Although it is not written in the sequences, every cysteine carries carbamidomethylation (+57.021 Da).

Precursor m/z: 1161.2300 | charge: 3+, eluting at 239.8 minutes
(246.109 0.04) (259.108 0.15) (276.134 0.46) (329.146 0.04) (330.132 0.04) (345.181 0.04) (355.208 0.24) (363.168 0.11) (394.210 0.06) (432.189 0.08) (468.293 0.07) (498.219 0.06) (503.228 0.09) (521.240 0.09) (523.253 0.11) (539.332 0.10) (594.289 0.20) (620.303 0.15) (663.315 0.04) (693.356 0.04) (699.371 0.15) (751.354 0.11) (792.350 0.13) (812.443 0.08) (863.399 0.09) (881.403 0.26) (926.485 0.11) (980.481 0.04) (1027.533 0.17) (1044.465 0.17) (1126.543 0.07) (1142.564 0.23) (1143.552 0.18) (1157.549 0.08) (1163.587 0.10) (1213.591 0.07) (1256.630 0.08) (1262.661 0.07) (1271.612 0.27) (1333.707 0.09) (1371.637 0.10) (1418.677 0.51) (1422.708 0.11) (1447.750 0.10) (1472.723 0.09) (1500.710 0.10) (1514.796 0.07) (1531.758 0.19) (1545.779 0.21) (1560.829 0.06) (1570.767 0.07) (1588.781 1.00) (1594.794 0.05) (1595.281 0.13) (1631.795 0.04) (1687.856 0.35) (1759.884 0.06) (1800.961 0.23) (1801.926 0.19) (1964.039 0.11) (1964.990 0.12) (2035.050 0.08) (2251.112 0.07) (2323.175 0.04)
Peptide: [Acetyl]-QSSAVMALQEACEAYLVGLFEDTNLCAIHAK, 0.99
PTMs: acetylation on the N-terminus; Mass error: +9.1 ppm; Matched intensity: 45%; Protein match: Histone H3.1 (H3C1, P68431); Position in protein: 86-116; Measured neutral mass: 3480.668 Da
Fragment ions:
246.109 → internal SSA
329.146 → internal QEA
355.208 → y3
468.293 → y4
498.219 → b5-NH3
539.332 → y5
699.371 → y6
812.443 → y7
926.485 → y8
1027.533 → y9
1142.564 → y10
1271.612 → y11
1418.677 → y12
1531.758 → y13
1570.767 → y14-H2O
1588.781 → y14
1687.856 → y15
1800.961 → y16
2035.050 → y18

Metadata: The analysed material came from Homo sapiens. Conditions of this sample: strain: OVISE; material: cultured cells; genotype: ARID1A mutant with tet-inducible wild-type ARID1A; treatment: vehicle (DMSO); time: 96 h; medium: RPMI 1640 with 10% fetal calf serum. The spectra were recorded with HCD fragmentation.